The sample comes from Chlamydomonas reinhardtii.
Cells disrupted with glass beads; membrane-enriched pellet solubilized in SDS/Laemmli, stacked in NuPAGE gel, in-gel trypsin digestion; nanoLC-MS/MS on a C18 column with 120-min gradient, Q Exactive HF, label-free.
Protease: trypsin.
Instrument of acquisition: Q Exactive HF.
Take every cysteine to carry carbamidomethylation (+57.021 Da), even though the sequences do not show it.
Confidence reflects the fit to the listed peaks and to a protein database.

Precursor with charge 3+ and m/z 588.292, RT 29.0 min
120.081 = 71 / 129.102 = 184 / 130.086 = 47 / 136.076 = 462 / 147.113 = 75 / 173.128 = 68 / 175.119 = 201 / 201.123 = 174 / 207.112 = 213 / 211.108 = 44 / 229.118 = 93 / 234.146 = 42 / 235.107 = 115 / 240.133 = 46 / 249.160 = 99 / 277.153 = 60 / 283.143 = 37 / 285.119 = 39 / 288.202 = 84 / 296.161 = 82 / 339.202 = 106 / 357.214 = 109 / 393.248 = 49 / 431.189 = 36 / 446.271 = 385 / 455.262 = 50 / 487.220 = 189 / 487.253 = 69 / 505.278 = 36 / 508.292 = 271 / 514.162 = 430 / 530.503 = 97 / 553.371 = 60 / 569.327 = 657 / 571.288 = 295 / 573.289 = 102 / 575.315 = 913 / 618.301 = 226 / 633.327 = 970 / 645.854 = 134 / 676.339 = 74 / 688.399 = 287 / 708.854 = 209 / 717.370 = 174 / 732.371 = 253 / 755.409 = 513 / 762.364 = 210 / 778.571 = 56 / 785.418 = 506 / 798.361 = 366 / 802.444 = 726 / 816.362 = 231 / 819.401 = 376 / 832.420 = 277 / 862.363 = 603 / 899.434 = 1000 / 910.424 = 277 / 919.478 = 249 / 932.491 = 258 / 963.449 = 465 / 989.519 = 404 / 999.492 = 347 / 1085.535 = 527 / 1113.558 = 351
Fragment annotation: 175.119 is y1, 357.214 is int KLD, 446.271 is y4, 573.289 is y10(2+), 575.315 is y5, 688.399 is y6, 785.418 is y7-NH3, 798.361 is b7-CH4SO, 802.444 is y7, 862.363 is b7
Candidate: NM[+15.9949]KLDEDVNLEAISR
Posterior probability: 99%
PTMs: oxidation on M2 | Molecular formula: C72H123N21O28S | Theoretical neutral mass: 1761.8567 Da | Explained intensity: 26% | From protein: Uncharacterized protein (CHLRE_06g269950v5, A8HW56) | Residues: 394-408 | Species: Chlamydomonas reinhardtii | Neutral mass: 1761.854 Da